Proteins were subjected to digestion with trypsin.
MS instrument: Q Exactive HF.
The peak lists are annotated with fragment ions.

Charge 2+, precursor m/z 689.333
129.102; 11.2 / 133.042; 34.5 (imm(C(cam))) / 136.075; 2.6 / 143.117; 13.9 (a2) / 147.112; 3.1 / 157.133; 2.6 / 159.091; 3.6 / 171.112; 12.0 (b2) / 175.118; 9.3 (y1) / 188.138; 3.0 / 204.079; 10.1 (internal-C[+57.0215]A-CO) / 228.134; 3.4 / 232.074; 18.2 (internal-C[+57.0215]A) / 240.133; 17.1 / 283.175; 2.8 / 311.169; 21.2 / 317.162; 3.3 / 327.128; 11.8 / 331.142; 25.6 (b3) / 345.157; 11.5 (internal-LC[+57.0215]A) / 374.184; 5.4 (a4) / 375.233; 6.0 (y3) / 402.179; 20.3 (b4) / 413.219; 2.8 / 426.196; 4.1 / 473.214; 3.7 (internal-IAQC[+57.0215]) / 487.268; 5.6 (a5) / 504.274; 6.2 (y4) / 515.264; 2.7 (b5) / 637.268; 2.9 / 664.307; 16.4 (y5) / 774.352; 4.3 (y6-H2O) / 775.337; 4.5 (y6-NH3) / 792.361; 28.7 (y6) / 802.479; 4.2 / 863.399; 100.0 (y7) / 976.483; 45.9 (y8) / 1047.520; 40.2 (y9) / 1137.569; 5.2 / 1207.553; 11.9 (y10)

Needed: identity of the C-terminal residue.
Arginine, i.e. R.

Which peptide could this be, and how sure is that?
GLC[+57.0215]AIAQC[+57.0215]ESLR
Chance of being right: 99%